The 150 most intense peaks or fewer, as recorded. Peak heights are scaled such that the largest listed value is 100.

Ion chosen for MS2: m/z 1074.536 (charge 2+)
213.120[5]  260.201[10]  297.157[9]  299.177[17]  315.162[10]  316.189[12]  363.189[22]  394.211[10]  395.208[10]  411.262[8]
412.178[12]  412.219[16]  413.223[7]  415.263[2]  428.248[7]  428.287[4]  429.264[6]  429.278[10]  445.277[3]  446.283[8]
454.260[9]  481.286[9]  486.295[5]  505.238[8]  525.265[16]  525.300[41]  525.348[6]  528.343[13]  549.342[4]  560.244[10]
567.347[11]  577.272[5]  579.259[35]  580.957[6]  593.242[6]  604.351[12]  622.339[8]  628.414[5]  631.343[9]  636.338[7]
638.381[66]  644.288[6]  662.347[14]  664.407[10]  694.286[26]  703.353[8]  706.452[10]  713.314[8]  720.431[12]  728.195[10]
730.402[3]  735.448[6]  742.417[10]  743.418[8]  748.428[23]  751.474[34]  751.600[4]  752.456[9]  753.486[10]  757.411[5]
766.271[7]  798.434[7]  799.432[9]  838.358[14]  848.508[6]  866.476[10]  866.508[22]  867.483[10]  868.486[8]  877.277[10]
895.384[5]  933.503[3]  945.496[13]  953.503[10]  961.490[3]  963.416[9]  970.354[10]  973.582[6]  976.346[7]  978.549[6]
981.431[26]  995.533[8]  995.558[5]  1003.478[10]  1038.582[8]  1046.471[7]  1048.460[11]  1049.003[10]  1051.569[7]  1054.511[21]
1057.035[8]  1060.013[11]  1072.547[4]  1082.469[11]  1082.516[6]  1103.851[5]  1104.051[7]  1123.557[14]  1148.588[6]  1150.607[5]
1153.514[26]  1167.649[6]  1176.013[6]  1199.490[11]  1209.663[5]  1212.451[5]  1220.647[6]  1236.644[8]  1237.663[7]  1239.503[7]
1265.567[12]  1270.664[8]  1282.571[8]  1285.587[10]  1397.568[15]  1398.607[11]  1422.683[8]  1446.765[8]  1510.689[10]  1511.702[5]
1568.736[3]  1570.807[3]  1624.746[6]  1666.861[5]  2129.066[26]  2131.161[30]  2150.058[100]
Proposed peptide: NPSILILDEATSSLDSESEK, high
Modifications: none; Formula: C90H150N22O38; Monoisotopic mass: 2147.0481 Da; Bonds covered: 11 of 19; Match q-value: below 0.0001; Precursor neutral mass: 2147.057 Da; Order not fixed by the main ion series: N1-I4, S12-L14, S16-E17, S18-K20
Peak assignments: 363.19 = y3+, 394.21 = b4-H2O+, 412.22 = b4+, 413.22 = b4+ M+1, 525.30 = b5+, 577.27 = y11++, 579.26 = y5+, 638.38 = b6+, 694.29 = y6+, 751.47 = b7+, 866.51 = b8+, 963.42 = y9-H2O+, 981.43 = y9+, 995.53 = b9+, 1082.47 = y10+, 1150.61 = b11-NH3+, 1153.51 = y11+, 1167.65 = b11+, 1236.64 = b12-H2O+, 1282.57 = y12+, 1397.57 = y13+, 1510.69 = y14+, 1511.70 = y14+ M+1

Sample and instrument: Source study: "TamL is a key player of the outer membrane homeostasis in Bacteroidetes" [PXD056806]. The sample was sourced from Flavobacterium johnsoniae. Conditions of this sample: medium: CYE medium. Protein digestion was performed with trypsin. MS/MS acquired on timsTOF Pro.